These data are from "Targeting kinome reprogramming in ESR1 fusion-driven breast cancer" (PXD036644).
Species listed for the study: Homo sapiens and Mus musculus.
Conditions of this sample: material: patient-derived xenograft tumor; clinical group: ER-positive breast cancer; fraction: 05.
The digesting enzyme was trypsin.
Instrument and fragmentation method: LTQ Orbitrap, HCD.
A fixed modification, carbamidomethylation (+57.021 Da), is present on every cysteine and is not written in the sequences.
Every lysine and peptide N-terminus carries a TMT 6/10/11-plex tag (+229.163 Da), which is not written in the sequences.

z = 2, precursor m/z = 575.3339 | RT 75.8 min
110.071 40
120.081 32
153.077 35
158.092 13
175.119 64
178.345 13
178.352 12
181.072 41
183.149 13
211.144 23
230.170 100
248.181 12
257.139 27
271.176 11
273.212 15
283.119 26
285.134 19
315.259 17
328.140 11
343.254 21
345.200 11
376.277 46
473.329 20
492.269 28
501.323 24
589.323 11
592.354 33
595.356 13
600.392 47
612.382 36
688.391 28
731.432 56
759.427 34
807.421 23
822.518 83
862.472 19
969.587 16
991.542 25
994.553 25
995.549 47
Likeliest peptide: LSAVMMLR
Estimated probability: 99%
Runners-up: n/a
Molecular formula: C47[13C]4H93N12[15N]O12S2
Calculated mass: 1148.6613 Da
Precursor mass error: -7.0 ppm
Matched intensity: 35%
Termini: one end was not made by the enzyme
Order taken from the database: S2-A3
Peaks accounted for:
cleaved tag: 230.170
y1: 175.119
b5: 731.432
b4: 600.392
b3: 501.323
y7: 807.421
b1: 343.254
a3: 473.329
b6: 862.472
a1: 315.259
y1-NH3: 158.092
y2-NH3: 271.176